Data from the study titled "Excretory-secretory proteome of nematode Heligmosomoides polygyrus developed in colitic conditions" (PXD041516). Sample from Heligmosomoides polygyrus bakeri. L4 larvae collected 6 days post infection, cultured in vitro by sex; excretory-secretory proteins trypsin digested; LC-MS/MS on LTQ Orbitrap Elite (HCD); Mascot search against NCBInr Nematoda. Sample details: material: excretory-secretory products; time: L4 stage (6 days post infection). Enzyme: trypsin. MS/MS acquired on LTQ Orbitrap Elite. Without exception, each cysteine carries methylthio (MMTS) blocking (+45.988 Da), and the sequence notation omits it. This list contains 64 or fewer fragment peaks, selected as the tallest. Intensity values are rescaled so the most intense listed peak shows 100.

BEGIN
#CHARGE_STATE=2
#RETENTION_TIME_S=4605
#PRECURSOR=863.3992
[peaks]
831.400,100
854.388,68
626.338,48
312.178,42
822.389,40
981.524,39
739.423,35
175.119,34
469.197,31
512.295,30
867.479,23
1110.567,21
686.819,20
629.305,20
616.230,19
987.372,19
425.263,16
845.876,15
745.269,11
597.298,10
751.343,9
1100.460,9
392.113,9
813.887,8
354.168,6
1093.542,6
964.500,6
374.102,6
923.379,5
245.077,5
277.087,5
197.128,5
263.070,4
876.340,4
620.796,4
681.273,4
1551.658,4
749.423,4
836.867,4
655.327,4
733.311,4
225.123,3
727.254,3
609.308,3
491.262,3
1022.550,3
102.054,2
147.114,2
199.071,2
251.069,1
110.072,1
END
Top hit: [Gln->pyro-Glu]-QLEDM[Oxidation]ENQLNSLHR
Posterior probability: 99%
Close rivals: none
Modifications: cyclisation to pyroglutamate on the N-terminus and oxidation on M5
Chemical formula: C70H112N22O27S
Calculated monoisotopic mass: 1724.7788 Da
Error: +2.9 ppm
Intensity explained: 87%
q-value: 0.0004
Precursor neutral mass: 1724.784 Da
Stretches of unproven order: Q1-L2
Ion assignments: 831.400 (p-CH4SO 2+); 854.388 (p-H2O 2+); 626.338 (y5); 312.178 (y2); 981.524 (y8); 739.423 (y6); 175.119 (y1); 469.197 (b4); 512.295 (y4); 867.479 (y7); 1110.567 (y9); 686.819 (y11 2+); 629.305 (y10 2+); 616.230 (b5); 987.372 (b8); 425.263 (y3); 745.269 (b6); 751.343 (y12 2+); 1100.460 (b9); 392.113 (EDM[Oxidation] internal); 354.168 (b3); 1093.542 (y9-NH3); 964.500 (y8-NH3); 374.102 (EDM[Oxidation]-H2O internal); 923.379 (b8-CH4SO); 245.077 (ED internal); 277.087 (M[Oxidation]E internal); 197.128 (a2); 263.070 (DM[Oxidation] internal); 620.796 (y10-NH3 2+); 681.273 (b6-CH4SO); 225.123 (b2); 727.254 (b6-H2O); 609.308 (y5-NH3); 491.262 (y8 2+); 102.054 (immonium E); 110.072 (immonium H)